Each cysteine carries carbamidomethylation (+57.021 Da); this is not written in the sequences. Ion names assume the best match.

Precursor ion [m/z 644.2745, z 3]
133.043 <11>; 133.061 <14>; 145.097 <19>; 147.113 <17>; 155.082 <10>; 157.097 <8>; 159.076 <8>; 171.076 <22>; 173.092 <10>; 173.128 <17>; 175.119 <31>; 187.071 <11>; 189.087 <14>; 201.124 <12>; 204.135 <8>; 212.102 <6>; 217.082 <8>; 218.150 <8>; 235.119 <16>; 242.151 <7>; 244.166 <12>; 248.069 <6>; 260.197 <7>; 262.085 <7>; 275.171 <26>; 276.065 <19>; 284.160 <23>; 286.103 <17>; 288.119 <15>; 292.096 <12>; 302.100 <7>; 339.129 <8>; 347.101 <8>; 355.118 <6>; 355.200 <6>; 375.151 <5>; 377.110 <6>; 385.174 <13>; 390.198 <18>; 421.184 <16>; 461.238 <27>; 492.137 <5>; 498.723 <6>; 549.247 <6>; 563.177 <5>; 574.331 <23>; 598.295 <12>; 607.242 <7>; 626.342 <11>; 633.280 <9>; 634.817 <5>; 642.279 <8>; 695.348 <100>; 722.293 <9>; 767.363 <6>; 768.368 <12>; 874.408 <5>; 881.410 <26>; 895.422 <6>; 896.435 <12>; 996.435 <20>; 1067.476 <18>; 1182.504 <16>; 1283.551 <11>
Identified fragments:
147.113  y1
218.150  y2
275.171  y3
390.198  y4
461.238  y5
598.295  y6
695.348  y7
881.410  y9
996.435  y10
498.723  y10^2+
1067.476  y11
1182.504  y12
1283.551  y13
642.279  y13^2+
722.293  y14^2+
201.124  b2
633.280  y13-H2O^2+
284.160  b3-H2O
355.200  b4-H2O
173.128  a2
145.097  internal-TA-CO
155.082  internal-TA-H2O
159.076  internal-AD-CO
171.076  internal-ST-H2O
173.092  internal-TA
187.071  internal-AD
189.087  internal-ST
217.082  internal-TD
235.119  internal-PH
248.069  internal-DC-CO
262.085  internal-CT
276.065  internal-DC
288.119  internal-TAD
302.100  internal-DAD
347.101  internal-ADC
375.151  internal-STAD
377.110  internal-DCT
421.184  internal-GEPH
492.137  internal-DCTD
133.043  imm(C(cam))
Best candidate: LSTADCTDADGEPHAN[+0.9840]GAK [99%]
Mods: deamidation on N16
Share of listed intensity explained: 71%
Bond coverage: 14 of 18
Protein match: Lactoperoxidase (PXDN, A0A8C0S4L1)
Protein positions: 1410-1428
Organism: Canis lupus
Precursor neutral mass: 1929.802 Da

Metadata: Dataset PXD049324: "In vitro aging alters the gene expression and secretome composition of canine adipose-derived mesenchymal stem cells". Sampled organism(s): Canis lupus familiaris. 48 h serum-free DMEM conditioned medium; TCA/deoxycholate precipitation, DTT/IAA, trypsin digestion; EASY-nLC 1200 C18 2 h gradient; Q Exactive Plus DDA top-12. Conditions of this sample: strain: adipose-derived mesenchymal stem cells; material: secretome (conditioned culture medium); health: healthy donor; medium: serum-free DMEM low glucose, 48 h; extract: TCA/deoxycholate protein precipitation, trypsin digest. The sample was digested using trypsin. Instrument = Q Exactive Plus.